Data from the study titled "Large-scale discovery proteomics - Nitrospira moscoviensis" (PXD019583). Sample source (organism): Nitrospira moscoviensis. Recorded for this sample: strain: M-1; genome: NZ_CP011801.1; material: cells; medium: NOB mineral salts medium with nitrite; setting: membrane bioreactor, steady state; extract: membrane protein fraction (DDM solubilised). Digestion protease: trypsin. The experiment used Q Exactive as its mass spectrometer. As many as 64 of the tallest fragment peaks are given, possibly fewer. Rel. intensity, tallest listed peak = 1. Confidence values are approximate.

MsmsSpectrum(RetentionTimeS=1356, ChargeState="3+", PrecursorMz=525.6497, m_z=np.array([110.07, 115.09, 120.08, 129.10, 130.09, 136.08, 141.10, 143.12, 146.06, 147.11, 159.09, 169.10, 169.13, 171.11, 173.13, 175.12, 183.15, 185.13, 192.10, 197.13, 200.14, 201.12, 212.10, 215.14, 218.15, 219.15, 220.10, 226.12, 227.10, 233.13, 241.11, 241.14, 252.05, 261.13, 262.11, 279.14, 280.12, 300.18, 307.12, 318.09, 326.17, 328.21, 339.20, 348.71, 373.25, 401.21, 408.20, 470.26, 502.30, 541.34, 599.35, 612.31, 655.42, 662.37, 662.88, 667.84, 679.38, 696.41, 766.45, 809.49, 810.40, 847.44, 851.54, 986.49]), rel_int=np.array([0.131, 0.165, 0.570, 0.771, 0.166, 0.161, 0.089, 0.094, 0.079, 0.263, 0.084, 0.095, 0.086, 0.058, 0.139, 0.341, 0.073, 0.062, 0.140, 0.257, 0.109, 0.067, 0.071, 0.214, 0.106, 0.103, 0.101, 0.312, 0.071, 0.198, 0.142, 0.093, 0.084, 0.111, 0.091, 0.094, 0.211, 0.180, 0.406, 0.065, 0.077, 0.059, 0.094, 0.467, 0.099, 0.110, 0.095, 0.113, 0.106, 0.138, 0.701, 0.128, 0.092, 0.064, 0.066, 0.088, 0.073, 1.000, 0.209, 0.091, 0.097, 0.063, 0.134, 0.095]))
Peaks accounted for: {"175.12": "y1", "373.25": "y3", "502.30": "y4", "599.35": "y5", "300.18": "y5++", "696.41": "y6", "348.71": "y6++", "809.49": "y7", "541.34": "b5", "766.45": "b7", "679.38": "y6-NH3", "326.17": "PEV internal", "339.20": "PQL internal"}
Hits:
* VKLAEPQLPPEVVR (prob. 0.99)
Monoisotopic mass: 1573.9192 Da | Mass error: +5.1 ppm | Intensity explained: 33% | Bonds covered: 7 of 13 | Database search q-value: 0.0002 | From protein: Multidrug efflux system protein (NITMOv2_0025, A0A0K2G6J6) | Residues: 112-125 | Measured neutral mass: 1573.927 Da